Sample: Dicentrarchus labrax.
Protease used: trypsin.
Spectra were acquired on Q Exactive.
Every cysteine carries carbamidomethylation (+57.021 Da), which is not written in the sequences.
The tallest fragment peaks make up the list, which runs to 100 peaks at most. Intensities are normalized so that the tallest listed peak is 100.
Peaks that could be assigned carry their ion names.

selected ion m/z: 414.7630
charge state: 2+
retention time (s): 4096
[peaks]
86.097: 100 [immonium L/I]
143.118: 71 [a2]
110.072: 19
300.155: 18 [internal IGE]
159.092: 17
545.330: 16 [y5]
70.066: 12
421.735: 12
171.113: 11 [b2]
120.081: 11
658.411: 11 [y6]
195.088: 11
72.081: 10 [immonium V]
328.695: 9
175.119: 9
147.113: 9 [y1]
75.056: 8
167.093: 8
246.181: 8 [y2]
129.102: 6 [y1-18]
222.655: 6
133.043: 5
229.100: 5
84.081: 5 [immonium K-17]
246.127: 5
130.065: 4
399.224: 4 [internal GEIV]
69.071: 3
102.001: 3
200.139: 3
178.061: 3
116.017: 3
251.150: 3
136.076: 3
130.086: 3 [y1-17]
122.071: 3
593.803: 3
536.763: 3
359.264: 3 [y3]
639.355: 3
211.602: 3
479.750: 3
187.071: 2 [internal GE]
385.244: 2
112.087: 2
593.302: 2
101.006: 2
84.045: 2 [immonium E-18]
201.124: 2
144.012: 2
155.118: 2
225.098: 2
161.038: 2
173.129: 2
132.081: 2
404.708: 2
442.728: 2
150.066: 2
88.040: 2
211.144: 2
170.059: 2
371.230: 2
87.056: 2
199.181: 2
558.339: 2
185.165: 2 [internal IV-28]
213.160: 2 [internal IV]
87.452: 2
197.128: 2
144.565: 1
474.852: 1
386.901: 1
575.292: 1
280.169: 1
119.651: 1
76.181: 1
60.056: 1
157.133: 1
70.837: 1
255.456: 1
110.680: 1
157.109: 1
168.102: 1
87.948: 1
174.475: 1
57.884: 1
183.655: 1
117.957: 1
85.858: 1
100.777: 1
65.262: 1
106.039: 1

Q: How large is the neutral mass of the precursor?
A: M = (m/z − 1.00728) × 2 = 827.511 Da.

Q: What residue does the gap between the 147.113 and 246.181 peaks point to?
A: Subtraction gives 99.068, which matches the residue mass of valine (V) (99.068).

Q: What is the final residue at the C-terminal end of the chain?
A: It is lysine (K).

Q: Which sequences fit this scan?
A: GIIGEIVK
Posterior probability: 0.90
Could also be: none found

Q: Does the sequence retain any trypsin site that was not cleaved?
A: No, none.

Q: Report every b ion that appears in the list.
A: b2.